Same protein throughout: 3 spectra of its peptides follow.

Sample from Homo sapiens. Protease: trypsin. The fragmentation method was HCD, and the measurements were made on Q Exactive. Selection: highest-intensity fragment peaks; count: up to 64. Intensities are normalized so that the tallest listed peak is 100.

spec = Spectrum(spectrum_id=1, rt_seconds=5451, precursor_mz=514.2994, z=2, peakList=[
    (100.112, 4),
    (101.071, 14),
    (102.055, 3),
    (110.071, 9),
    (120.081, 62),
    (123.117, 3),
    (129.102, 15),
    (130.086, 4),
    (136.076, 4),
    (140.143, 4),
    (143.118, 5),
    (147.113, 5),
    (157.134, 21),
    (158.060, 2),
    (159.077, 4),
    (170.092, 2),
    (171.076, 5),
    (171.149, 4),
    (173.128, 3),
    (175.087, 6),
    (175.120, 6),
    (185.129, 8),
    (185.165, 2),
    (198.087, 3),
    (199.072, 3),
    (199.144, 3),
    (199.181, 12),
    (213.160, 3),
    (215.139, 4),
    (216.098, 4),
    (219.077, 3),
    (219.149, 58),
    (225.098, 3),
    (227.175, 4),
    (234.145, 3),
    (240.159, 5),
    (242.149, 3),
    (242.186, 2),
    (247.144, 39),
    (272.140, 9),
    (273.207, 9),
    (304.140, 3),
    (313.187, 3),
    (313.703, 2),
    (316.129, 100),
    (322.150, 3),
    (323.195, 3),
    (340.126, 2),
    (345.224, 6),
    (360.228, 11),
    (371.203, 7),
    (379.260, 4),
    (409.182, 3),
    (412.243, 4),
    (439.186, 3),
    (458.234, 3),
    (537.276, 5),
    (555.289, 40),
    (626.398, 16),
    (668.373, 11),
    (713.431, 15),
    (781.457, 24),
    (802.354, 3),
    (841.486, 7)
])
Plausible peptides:
1. FVLLPSHSK	99%
Ions assigned:
m/z 120.08: Imm-F
m/z 219.15: a2
m/z 555.29: y5
m/z 247.14: b2
m/z 781.46: y7
m/z 129.10: y1-H2O
m/z 199.18: int(LL-CO)
m/z 360.23: b3
m/z 668.37: y6
m/z 110.07: Imm-H
m/z 371.20: y3
m/z 537.28: y5-H2O
m/z 147.11: y1
m/z 227.18: int(LL)
m/z 130.09: y1-NH3
m/z 458.23: y4
m/z 409.18: int(PSHS)
m/z 213.16: int(VL)
m/z 322.15: int(PSH)
m/z 225.10: int(SH)
m/z 304.14: int(PSH-H2O)
m/z 234.15: y2
m/z 185.17: int(VL-CO)

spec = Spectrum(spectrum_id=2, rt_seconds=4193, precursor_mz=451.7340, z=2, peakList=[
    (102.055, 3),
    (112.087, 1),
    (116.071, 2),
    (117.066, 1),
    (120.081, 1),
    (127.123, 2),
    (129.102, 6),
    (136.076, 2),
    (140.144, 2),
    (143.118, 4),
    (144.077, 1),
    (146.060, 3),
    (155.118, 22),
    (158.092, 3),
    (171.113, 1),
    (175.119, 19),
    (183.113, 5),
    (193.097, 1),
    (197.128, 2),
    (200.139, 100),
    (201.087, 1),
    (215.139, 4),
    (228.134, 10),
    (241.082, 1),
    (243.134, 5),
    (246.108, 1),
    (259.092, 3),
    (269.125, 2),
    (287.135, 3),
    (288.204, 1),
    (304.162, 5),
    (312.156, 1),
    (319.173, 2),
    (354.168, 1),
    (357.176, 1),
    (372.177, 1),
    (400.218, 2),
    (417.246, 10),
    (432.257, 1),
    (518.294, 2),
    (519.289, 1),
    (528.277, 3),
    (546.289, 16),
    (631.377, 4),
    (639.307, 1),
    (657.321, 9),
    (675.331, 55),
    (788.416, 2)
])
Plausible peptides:
1. [Carbamidomethyl]-GLEELER	85%
Ions assigned:
m/z 200.14: a2
m/z 675.33: y5
m/z 175.12: y1
m/z 546.29: y4
m/z 228.13: b2
m/z 417.25: y3
m/z 657.32: y5-H2O
m/z 304.16: y2
m/z 243.13: int(LE)
m/z 215.14: int(LE-CO)
m/z 102.06: Imm-E
m/z 259.09: int(EE)
m/z 287.14: y2-NH3
m/z 158.09: y1-NH3
m/z 528.28: y4-H2O
m/z 788.42: y6
m/z 400.22: y3-NH3
m/z 241.08: int(EE-H2O)
m/z 112.09: Imm-R-NH3
m/z 354.17: int(LEE-H2O)
m/z 357.18: b3
m/z 372.18: int(LEE)

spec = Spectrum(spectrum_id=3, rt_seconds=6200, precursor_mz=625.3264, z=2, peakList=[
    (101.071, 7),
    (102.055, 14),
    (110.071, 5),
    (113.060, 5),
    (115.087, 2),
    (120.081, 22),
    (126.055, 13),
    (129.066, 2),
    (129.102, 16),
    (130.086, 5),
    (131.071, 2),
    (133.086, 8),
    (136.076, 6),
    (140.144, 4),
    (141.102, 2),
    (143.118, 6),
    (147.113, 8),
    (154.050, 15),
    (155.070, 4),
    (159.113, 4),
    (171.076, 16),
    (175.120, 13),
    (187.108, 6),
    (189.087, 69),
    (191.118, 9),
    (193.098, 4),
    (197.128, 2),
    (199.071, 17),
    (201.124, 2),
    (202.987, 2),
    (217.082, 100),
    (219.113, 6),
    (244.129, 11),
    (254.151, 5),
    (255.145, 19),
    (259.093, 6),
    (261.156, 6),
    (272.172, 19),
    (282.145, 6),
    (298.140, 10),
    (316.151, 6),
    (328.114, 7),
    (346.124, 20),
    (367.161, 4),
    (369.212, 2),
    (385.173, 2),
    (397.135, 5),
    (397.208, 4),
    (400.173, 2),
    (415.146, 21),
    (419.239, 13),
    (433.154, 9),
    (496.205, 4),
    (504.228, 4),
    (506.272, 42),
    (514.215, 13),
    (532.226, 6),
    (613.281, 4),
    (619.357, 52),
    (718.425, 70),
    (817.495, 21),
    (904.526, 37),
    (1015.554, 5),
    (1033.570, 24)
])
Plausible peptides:
1. SEESVVLSFPR	99%
Ions assigned:
m/z 217.08: b2
m/z 718.43: y6
m/z 189.09: a2
m/z 619.36: y5
m/z 506.27: y4
m/z 904.53: y8
m/z 1033.57: y9
m/z 120.08: Imm-F
m/z 415.15: b4-H2O
m/z 817.50: y7
m/z 346.12: b3
m/z 255.15: y2-NH3
m/z 272.17: y2
m/z 199.07: b2-H2O
m/z 102.06: Imm-E
m/z 419.24: y3
m/z 514.22: b5-H2O
m/z 175.12: y1
m/z 298.14: int(ESV-H2O)
m/z 433.15: b4
m/z 328.11: b3-H2O
m/z 316.15: int(ESV)
m/z 532.23: b5
m/z 187.11: int(SV)
m/z 259.09: int(EE)
m/z 1015.55: y9-H2O
m/z 159.11: int(SV-CO)
m/z 504.23: a5
m/z 613.28: b6-H2O
m/z 201.12: int(LS)

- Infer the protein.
  Serpin B12 (SERPINB12, Q96P63).

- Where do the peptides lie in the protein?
  FVLLPSHSK (255-263), GLEELER (268-274), SEESVVLSFPR (291-301).

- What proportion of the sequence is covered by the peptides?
  Coverage = 27/405 residues = 7%.